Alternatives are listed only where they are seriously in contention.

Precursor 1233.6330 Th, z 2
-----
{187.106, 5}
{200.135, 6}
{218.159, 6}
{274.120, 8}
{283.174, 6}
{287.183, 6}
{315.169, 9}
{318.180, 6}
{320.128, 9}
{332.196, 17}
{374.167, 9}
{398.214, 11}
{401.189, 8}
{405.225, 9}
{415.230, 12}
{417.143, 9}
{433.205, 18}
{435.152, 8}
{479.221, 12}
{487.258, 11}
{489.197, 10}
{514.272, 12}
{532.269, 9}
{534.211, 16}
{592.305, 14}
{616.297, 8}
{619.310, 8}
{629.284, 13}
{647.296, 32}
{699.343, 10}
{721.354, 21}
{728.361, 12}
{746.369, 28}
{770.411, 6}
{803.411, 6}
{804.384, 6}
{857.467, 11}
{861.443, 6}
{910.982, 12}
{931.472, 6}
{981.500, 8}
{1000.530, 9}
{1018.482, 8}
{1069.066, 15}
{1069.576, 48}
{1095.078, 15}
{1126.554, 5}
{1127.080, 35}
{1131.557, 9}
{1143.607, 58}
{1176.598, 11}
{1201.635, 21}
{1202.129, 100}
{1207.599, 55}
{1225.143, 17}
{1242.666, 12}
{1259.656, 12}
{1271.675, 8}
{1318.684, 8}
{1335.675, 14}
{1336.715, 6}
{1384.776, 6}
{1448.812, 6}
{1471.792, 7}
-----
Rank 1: DVDGFLVGGASLKPEFIEIM[Oxidation]NAK (99%)
Precursor error: +0.1 ppm
Cleavages seen: 12 of 22
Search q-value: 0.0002
Protein: Triosephosphate isomerase (tpi1b, A0A8P4KHR7)
Species: Dicentrarchus labrax
Neutral mass: 2465.251 Da
Residues whose order the peaks leave open: D1-D3, G4-F5, G8-S11, P14-E15, F16-I17, N21-K23
Peak assignments: a2 187.106 | y3-NH3 315.169 | internal GFL 318.180 | y3 332.196 | internal PEF 374.167 | y4-CH4SO 415.230 | internal DGFL 433.205 | y4 479.221 | b5 534.211 | y5 592.305 | internal PEFIE 616.297 | b6-H2O 629.284 | b6 647.296 | y6 721.354 | b7-H2O 728.361 | b7 746.369 | y8 981.500 | b11 1018.482 | y20^2 1069.066 | b12 1131.557 | y10 1207.599 | parent-NH3^2 1225.143 | b13 1259.656 | y11-NH3 1318.684 | y11 1335.675 | y12-CH4SO 1384.776

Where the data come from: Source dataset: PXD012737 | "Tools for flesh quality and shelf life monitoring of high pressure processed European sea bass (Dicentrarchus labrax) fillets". Sample organism: Dicentrarchus labrax. Conditions of this sample: run type: pooled QC. Digestion: trypsin. The peptides were measured on TripleTOF 5600.